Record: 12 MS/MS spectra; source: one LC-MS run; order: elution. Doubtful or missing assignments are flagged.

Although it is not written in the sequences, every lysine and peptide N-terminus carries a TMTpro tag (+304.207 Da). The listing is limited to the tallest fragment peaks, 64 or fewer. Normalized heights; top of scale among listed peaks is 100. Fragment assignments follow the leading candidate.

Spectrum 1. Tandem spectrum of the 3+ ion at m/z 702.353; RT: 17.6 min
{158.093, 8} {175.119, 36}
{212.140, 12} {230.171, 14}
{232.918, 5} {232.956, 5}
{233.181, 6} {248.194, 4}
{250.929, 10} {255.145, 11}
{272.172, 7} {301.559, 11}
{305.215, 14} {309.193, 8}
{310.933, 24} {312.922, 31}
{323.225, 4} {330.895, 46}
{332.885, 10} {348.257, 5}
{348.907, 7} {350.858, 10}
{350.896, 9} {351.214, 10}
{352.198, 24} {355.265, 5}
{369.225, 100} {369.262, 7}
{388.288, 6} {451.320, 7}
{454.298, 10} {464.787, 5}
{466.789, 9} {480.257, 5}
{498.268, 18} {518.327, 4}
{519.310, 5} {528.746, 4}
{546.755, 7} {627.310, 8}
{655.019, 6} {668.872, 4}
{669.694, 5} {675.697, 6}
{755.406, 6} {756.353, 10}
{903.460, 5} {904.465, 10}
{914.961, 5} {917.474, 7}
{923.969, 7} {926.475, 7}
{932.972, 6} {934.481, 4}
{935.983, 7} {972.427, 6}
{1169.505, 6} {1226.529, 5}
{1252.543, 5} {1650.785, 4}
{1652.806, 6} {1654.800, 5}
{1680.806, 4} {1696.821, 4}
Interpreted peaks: y1 at 175.119, y2 at 272.172, y3 at 369.225, y4 at 498.268, y5 at 627.310, y6 at 756.353, y8 at 972.427, b1++ at 369.262, y1-NH3 at 158.093, y2-NH3 at 255.145, y3-H2O at 351.214, y3-NH3 at 352.198, y4-H2O at 480.257, y10-H3PO4 at 1169.505, b3-H3PO4++ at 454.298, b4-H3PO4++ at 518.327, b8-H3PO4++ at 755.406, precursor-H3PO4+++ at 669.694, cleaved tag at 305.215
Assignment: KTS[Phospho]QSEEEEPPR (prob. 0.90); or KT[Phospho]SQSEEEEPPR (prob. 0.10)
The doubt is over which residue is modified.
Intensity explained: 44%
Cleavages seen: 8 of 11
Protein match: [F-actin]-monooxygenase MICAL3 (Mical3, Q8CJ19)

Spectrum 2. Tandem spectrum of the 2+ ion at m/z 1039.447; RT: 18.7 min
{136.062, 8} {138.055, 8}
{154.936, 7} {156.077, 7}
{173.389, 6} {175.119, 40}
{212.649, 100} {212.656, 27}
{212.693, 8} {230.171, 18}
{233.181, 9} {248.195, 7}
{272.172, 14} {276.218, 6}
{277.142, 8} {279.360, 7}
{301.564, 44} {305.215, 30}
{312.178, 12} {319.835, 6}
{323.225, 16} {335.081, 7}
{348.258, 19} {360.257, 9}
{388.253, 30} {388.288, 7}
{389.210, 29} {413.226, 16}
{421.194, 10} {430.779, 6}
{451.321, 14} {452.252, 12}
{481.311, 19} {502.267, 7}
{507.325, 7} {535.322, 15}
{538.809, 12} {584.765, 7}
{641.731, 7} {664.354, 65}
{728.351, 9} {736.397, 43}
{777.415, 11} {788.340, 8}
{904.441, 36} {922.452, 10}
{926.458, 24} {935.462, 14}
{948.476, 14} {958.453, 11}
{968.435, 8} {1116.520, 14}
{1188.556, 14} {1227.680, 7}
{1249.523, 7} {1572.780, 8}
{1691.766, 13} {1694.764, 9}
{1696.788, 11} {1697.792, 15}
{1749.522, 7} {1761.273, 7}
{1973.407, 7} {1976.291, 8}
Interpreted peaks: y1 at 175.119, y2 at 312.178, y3 at 413.226, y6 at 728.351, b1 at 452.252, y6-CH4SO at 664.354, y9-H3PO4 at 968.435, b2-CH4SO at 535.322, b4-CH4SO at 736.397, b6-CH4SO at 948.476, cleaved tag at 305.215
Assignment: M[Oxidation]FSNPDNGS[Phospho]PAM[Oxidation]THR (prob. 0.80); or M[Oxidation]FS[Phospho]NPDNGSPAM[Oxidation]THR (prob. 0.10)
The doubt is over which residue is modified.
Protein match: Electrogenic sodium bicarbonate cotransporter 1 (Slc4a4, O88343)

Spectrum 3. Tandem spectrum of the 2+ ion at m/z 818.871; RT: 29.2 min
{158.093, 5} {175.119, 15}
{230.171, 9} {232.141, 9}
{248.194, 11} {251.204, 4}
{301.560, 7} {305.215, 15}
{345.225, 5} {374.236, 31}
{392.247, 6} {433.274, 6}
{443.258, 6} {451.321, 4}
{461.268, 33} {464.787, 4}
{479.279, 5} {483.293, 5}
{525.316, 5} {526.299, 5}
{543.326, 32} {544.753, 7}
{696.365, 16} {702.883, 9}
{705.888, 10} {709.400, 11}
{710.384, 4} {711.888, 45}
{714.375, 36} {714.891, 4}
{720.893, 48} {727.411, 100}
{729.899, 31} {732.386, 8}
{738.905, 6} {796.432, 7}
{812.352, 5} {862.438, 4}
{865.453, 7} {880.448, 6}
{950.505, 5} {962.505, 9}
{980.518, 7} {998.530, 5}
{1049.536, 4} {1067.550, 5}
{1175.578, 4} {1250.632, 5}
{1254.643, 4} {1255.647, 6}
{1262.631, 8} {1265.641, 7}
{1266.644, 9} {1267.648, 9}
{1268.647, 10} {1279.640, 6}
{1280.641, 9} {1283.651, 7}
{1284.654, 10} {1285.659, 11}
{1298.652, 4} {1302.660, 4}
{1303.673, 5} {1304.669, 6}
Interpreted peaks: y1 at 175.119, y2 at 232.141, y3 at 345.225, y5 at 543.326, y7 at 727.411, b1 at 392.247, y1-NH3 at 158.093, y5-H2O at 525.316, y5-NH3 at 526.299, y7-H2O at 709.400, y7-NH3 at 710.384, y8-H3PO4 at 796.432, y10-H3PO4 at 980.518, b2-H3PO4 at 461.268, b5-H3PO4 at 812.352, cleaved tag at 305.215
Assignment: SS[Phospho]PSS[Phospho]PSPTLGR (prob. 0.50); or S[Phospho]SPSS[Phospho]PSPTLGR (prob. 0.40)
The doubt is over which residue is modified.
Protein match: Transmembrane protein 245 (Tmem245, B1AZA5)

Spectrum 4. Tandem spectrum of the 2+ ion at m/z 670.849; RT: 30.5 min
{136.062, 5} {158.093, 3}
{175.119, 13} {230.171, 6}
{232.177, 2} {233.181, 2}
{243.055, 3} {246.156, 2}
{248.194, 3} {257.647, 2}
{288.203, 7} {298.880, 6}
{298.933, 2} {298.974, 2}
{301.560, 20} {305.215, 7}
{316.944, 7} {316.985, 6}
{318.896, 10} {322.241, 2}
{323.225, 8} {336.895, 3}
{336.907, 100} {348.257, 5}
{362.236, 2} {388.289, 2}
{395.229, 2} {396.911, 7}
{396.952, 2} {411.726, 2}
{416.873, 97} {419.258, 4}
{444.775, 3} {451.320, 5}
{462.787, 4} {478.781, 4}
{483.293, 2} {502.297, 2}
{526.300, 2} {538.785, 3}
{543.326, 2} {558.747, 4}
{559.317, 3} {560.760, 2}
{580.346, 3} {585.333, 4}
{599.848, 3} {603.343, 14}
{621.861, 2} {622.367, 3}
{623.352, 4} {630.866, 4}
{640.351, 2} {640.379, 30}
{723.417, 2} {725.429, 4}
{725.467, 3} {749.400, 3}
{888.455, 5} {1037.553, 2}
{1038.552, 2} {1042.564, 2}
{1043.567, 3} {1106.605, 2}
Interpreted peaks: y1 at 175.119, y2 at 246.156, y5 at 543.326, y6 at 640.379, b1 at 419.258, y1-NH3 at 158.093, y5-NH3 at 526.300, y6-H2O at 622.367, y6-NH3 at 623.352, y7-H3PO4 at 723.417, b2-H2O at 502.297, b3-H3PO4 at 603.343, precursor-H3PO4++ at 621.861, cleaved tag at 305.215
Assignment: NTT[Phospho]PPSLAR (prob. 0.85); or NT[Phospho]TPPSLAR (prob. 0.10)
The doubt is over which residue is modified.
Intensity explained: 19%
Cleavages seen: 5 of 8
Protein match: Zinc finger C2HC domain-containing protein 1A (Zc2hc1a, Q8BJH1)

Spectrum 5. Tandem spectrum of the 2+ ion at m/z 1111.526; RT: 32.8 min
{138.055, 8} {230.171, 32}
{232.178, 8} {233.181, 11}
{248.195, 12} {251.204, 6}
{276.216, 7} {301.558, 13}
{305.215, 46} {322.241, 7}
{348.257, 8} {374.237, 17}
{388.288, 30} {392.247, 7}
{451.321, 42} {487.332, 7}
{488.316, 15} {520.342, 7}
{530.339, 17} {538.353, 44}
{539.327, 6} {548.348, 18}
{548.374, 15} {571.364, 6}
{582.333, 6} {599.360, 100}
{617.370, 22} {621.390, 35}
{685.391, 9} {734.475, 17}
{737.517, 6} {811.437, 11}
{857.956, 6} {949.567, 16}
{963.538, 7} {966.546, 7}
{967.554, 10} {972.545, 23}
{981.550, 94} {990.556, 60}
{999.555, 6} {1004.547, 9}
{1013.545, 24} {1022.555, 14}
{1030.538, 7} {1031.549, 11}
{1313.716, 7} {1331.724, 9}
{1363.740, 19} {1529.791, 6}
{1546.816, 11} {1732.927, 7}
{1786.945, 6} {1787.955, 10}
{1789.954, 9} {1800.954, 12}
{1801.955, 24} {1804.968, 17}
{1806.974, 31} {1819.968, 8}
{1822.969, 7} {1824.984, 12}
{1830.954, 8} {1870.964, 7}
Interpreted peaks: y1 at 451.321, y2 at 538.353, y3 at 685.391, b1 at 392.247, b2 at 548.348, y2-H2O at 520.342, y3-CH4SO at 621.390, y4-CH4SO at 734.475, b2-H2O at 530.339, b3-H3PO4 at 617.370, b7-H3PO4 at 1031.549, cleaved tag at 305.215
Assignment: SRS[Phospho]PSTES[Phospho]QLM[Oxidation]SK (prob. 0.80); or SRSPS[Phospho]TES[Phospho]QLM[Oxidation]SK (prob. 0.05); or something unlisted (prob. 0.15)
The doubt is over which residue is modified.
Protein match: Beta-adducin (Add2, Q9QYB8)

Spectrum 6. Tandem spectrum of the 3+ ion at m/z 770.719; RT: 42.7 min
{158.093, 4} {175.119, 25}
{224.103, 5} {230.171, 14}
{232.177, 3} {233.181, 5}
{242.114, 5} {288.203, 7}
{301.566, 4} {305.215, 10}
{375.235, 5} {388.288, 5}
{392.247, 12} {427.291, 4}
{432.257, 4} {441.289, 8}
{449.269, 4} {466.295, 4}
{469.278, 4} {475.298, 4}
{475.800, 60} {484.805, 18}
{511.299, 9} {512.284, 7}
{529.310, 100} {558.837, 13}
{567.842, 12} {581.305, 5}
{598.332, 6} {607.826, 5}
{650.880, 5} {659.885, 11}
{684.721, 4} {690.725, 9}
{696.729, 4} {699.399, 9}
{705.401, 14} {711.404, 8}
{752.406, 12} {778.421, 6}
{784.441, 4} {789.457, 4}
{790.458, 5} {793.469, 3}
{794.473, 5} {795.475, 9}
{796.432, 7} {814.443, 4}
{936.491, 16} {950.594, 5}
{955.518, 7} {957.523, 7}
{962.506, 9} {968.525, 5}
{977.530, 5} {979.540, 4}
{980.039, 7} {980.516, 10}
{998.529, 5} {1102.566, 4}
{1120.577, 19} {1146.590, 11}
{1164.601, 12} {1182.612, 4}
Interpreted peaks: y1 at 175.119, y2 at 288.203, y3 at 375.235, y4 at 432.257, y5 at 529.310, b1 at 392.247, b2 at 449.269, b3++ at 441.289, y1-NH3 at 158.093, y5-H2O at 511.299, y5-NH3 at 512.284, y6-H3PO4 at 598.332, y8-H3PO4 at 796.432, y10-H3PO4 at 980.516, y12-H3PO4 at 1164.601, b4-H3PO4 at 950.594, b4-H3PO4++ at 475.800, b6-H3PO4++ at 567.842, b6-H2O++ at 607.826, b8-H3PO4++ at 659.885, PGS-H2O internal at 224.103, PGS internal at 242.114, cleaved tag at 305.215
Assignment: SGKS[Phospho]PSPSPTS[Phospho]PGSLR (prob. 0.60); or SGKS[Phospho]PS[Phospho]PSPTSPGSLR (prob. 0.25); or SGKS[Phospho]PSPS[Phospho]PTSPGSLR (prob. 0.05)
The doubt is over which residue is modified.
Protein match: Serine/threonine-protein kinase DCLK1 (Dclk1, Q9JLM8)

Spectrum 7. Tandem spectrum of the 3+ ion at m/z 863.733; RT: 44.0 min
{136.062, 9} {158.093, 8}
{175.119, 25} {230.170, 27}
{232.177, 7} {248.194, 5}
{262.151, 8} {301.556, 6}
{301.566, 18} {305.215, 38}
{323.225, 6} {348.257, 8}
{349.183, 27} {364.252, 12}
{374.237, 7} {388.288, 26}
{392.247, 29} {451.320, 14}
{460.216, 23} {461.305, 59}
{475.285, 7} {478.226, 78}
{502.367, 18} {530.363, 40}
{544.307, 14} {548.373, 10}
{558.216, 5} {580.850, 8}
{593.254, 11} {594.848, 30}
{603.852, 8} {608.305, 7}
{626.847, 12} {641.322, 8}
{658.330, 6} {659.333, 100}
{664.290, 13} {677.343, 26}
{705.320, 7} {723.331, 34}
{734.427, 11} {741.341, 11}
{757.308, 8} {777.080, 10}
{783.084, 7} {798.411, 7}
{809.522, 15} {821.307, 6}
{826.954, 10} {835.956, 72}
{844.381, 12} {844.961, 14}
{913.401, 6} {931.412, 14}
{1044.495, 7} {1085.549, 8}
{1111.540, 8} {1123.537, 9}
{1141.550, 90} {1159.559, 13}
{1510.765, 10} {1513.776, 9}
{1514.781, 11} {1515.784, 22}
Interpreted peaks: y1 at 175.119, y2 at 262.151, y3 at 349.183, y4 at 478.226, y5 at 593.254, y6 at 664.290, b1 at 392.247, b4 at 821.307, y1-NH3 at 158.093, y4-H2O at 460.216, y8-H3PO4 at 844.381, y9-H3PO4 at 931.412, y10-H3PO4 at 1044.495, y11-H3PO4 at 1141.550, y13-H3PO4++ at 835.956, b2-CH4SO at 475.285, b3-H3PO4 at 608.305, b4-H3PO4 at 723.331, b4-CH4SO at 757.308, b6-H3PO4++ at 626.847, a1 at 364.252, PK-CO internal at 502.367, PK internal at 530.363, cleaved tag at 305.215
Assignment: SM[Oxidation]S[Phospho]DPKPLSPT[Phospho]ADESSR (prob. 0.55); or SM[Oxidation]S[Phospho]DPKPLS[Phospho]PTADESSR (prob. 0.35)
The doubt is over which residue is modified.
Protein match: Protein piccolo (Pclo, Q9QYX7)

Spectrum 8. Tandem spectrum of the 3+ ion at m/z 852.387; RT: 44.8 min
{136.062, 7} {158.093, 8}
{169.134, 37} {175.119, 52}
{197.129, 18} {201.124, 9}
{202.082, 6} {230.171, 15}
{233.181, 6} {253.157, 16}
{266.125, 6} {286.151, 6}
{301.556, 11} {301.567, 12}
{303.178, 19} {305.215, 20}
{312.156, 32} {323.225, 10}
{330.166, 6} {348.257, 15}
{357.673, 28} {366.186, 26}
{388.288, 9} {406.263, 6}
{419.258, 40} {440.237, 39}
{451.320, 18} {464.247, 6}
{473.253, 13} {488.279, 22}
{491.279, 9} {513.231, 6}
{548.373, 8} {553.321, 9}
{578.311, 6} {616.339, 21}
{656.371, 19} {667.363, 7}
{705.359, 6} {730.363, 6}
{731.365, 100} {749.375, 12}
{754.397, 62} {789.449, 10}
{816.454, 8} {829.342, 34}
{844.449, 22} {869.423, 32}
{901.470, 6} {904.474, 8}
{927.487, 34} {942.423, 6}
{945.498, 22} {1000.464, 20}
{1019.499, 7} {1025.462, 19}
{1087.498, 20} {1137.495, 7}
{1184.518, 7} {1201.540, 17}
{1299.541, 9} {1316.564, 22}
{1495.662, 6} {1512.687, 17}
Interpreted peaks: y1 at 175.119, y2 at 303.178, y3 at 440.237, y4 at 553.321, y5 at 667.363, y6 at 754.397, y7 at 869.423, y8 at 1000.464, y9 at 1087.498, y10 at 1201.540, y11 at 1316.564, y13 at 1512.687, b1 at 419.258, b4 at 829.342, b5 at 942.423, y1-NH3 at 158.093, y2-NH3 at 286.151, y10-NH3 at 1184.518, y11-NH3 at 1299.541, y13-NH3 at 1495.662, b2-H3PO4 at 488.279, b3-H3PO4 at 616.339, b4-H3PO4 at 731.365, b5-H3PO4 at 844.449, b6-H3PO4 at 945.498, b6-H2O at 1025.462, PV-CO internal at 169.134, PV internal at 197.129, NS internal at 202.082, HQ internal at 266.125, PVD internal at 312.156, DIT internal at 330.166, PVDNS internal at 513.231, cleaved tag at 305.215
Assignment: NS[Phospho]QDITPVDNSMDSNIHQR (prob. 0.99)
Intensity explained: 69%
Cleavages seen: 15 of 18
Protein match: Neogenin (Neo1, P97798)

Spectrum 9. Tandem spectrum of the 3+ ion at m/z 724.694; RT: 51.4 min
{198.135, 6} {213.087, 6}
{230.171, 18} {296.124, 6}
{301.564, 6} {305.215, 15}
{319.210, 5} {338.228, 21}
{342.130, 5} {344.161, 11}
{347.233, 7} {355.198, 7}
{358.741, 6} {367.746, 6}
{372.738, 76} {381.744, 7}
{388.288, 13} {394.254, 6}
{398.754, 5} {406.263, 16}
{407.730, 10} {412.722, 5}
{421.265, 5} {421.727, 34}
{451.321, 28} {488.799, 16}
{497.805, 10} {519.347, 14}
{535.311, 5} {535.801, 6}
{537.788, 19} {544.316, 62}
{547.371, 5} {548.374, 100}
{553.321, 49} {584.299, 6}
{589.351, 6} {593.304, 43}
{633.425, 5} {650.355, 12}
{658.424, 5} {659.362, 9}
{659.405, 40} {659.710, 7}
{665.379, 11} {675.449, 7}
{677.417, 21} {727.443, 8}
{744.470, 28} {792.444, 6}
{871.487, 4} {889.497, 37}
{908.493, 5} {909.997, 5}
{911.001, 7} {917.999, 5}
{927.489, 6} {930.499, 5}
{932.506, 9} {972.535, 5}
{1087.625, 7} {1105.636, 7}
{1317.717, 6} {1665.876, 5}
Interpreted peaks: y1 at 451.321, y2 at 548.374, y3 at 677.417, y4 at 792.444, y5 at 889.497, b1 at 406.263, b2 at 519.347, b3 at 675.449, b3++ at 338.228, b4++ at 421.727, y3-H2O at 659.405, y5-H2O at 871.487, y6-H3PO4 at 972.535, b3-NH3 at 658.424, b4-H3PO4 at 744.470, b4-H3PO4++ at 372.738, b4-H2O++ at 412.722, b5-H3PO4++ at 421.265, b7-H3PO4++ at 593.304, PD internal at 213.087, PDE internal at 342.130, cleaved tag at 305.215
Assignment: TIRS[Phospho]PYT[Phospho]PDEPK (prob. 0.95)
Intensity explained: 55%
Cleavages seen: 9 of 11
Protein match: Amyloid-beta A4 precursor protein-binding family A member 1 (Apba1, B2RUJ5)

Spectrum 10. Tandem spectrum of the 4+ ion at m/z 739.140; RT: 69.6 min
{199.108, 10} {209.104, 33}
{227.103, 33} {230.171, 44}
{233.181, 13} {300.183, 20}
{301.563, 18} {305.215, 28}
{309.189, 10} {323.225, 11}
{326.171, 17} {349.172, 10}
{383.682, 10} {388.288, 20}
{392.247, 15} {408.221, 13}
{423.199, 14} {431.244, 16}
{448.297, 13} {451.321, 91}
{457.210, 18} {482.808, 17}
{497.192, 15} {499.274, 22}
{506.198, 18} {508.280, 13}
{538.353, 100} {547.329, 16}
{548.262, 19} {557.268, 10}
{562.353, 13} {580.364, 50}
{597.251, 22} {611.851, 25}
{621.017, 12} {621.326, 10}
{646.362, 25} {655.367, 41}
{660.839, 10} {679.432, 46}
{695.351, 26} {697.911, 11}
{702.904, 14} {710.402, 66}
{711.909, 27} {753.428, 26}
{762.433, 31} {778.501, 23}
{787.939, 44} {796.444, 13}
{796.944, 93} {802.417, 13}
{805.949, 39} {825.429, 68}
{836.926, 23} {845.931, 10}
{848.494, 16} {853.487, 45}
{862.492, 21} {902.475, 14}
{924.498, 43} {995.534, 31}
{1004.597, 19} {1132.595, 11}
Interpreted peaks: y1 at 451.321, y2 at 538.353, y4 at 710.402, y5 at 825.429, y6 at 924.498, y7 at 995.534, y8 at 1132.595, b1 at 392.247, b3++ at 448.297, b6++ at 660.839, b4-H3PO4++ at 482.808, b5-H3PO4++ at 547.329, b6-H3PO4++ at 611.851, b7-H3PO4++ at 655.367, b7-H2O++ at 695.351, b8-H3PO4++ at 711.909, b9-H3PO4++ at 762.433, b9-H2O++ at 802.417, b10-H3PO4++ at 805.949, b10-H2O++ at 845.931, b11-H3PO4++ at 862.492, b11-H2O++ at 902.475, HA internal at 209.104, HAVD internal at 423.199, cleaved tag at 305.215
Assignment: SAKS[Phospho]EESLTSLHAVDGDSK (prob. 0.95)
Intensity explained: 48%
Cleavages seen: 10 of 18
Protein match: Rho GTPase-activating protein 32 (Arhgap32, Q811P8)

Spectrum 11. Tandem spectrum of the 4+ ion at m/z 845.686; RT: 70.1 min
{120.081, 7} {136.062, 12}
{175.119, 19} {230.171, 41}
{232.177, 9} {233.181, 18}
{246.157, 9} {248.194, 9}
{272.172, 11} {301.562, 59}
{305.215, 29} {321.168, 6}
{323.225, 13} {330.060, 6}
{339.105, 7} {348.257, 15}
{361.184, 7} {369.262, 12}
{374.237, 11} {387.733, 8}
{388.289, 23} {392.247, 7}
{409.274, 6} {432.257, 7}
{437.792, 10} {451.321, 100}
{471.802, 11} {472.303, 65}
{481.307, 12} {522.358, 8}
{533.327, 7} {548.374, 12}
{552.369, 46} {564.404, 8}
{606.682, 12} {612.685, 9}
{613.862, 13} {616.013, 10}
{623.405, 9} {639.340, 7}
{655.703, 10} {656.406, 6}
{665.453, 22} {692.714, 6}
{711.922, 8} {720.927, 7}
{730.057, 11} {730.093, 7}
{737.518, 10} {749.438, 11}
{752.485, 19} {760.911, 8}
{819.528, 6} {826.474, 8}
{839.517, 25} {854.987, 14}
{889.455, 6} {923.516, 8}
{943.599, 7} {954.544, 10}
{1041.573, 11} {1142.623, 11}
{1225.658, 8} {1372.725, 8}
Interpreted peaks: y1 at 451.321, y2 at 552.369, y3 at 665.453, y4 at 752.485, y5 at 839.517, y6 at 954.544, y8 at 1142.623, b1 at 737.518, b1++ at 369.262, b2++ at 437.792, b3 at 1041.573, y9-CH4SO at 1225.658, y10-CH4SO at 1372.725, b3-H3PO4 at 943.599, b3-H3PO4++ at 472.303, b6-H3PO4++ at 613.862, b8-H3PO4++ at 720.927, b8-H2O++ at 760.911, b9-H3PO4++ at 749.438, b11-H3PO4++ at 826.474, b12-H3PO4++ at 854.987, b13-H3PO4++ at 923.516, immonium F at 120.081, cleaved tag at 305.215
Assignment: KHS[Phospho]PGEITGPGGHFM[Oxidation]TSDSSLTK (prob. 0.99)
Intensity explained: 50%
Cleavages seen: 10 of 22
Protein match: Microtubule-associated protein 1A (Map1a, Q9QYR6)

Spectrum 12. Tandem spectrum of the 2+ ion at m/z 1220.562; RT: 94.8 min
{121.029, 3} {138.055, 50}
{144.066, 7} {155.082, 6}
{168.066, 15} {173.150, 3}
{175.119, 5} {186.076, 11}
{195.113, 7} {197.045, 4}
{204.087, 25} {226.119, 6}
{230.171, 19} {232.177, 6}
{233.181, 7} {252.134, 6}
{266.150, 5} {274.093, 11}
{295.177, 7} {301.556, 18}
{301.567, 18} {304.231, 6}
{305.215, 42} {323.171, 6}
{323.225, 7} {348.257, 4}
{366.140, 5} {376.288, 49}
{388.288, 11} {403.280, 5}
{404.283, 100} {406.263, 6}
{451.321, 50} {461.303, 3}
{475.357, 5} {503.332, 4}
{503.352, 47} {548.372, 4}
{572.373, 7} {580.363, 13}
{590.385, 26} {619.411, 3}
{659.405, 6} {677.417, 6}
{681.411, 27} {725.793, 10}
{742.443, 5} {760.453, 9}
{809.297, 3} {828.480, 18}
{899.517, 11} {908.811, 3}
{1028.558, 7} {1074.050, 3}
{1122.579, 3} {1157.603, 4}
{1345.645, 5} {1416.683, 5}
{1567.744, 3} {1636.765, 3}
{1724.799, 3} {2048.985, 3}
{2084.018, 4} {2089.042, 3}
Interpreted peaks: y1 at 451.321, y2 at 580.363, y3 at 681.411, y4 at 828.480, y5 at 899.517, y6 at 1028.558, y7 at 1157.603, b1 at 404.283, b2 at 503.352, b3 at 590.385, b4 at 677.417, b3-H2O at 572.373, b4-H2O at 659.405, b5-H3PO4 at 760.453, a1 at 376.288, a2 at 475.357, cleaved tag at 305.215
Assignment: VVSST[Phospho]S[Phospho]EEEEAFTEK (prob. 0.90); or VVSS[Phospho]TS[Phospho]EEEEAFTEK (prob. 0.05)
The doubt is over which residue is modified.
Intensity explained: 54%
Cleavages seen: 11 of 14
Protein match: Oxidation resistance protein 1 (Oxr1, Q4KMM3)

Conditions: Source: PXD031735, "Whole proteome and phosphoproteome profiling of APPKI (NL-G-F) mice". The specimen is from Mus musculus. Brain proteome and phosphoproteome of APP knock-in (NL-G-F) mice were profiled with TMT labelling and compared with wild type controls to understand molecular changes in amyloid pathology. Sample details: material: brain. Proteins were subjected to digestion with trypsin. Instrument used: Q Exactive HF. Fragmentation used: HCD.